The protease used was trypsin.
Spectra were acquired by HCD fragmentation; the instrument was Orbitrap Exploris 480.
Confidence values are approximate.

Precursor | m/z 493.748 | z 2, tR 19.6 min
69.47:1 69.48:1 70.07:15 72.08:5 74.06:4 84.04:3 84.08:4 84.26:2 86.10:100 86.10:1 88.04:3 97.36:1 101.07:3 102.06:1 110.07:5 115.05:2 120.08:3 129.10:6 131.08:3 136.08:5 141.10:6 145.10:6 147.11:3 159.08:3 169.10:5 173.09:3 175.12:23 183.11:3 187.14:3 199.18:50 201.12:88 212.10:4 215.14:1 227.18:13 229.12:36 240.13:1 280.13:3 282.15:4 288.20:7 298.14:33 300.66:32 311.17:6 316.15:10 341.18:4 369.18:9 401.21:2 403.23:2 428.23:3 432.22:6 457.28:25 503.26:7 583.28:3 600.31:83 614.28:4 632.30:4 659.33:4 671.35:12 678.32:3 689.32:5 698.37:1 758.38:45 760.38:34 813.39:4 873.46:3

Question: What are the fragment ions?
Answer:
  175.12 y1
  432.22 y4
  503.26 y5
  600.31 y6
  300.66 y6²⁺
  671.35 y7
  758.38 y8
  229.12 b2
  316.15 b3
  583.28 y6-NH3
  298.14 b3-H2O
  369.18 b4-H2O
  88.04 a1
  201.12 a2
  131.08 internal SA-CO
  141.10 internal AP-CO
  159.08 internal SA
  169.10 internal AP
  240.13 internal APA
  311.17 internal APAA
  70.07 P immonium
  86.10 L/I immonium

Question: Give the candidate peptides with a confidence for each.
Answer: DLSAPAAADR
Estimated confidence: firm, 99%

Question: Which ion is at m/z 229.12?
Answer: At m/z 229.12: b2, corresponding to the first 2 residues (DL), charge 1+.

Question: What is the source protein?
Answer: ParB-like partition protein (Pden_5036, A1BC52), residues 15 to 24.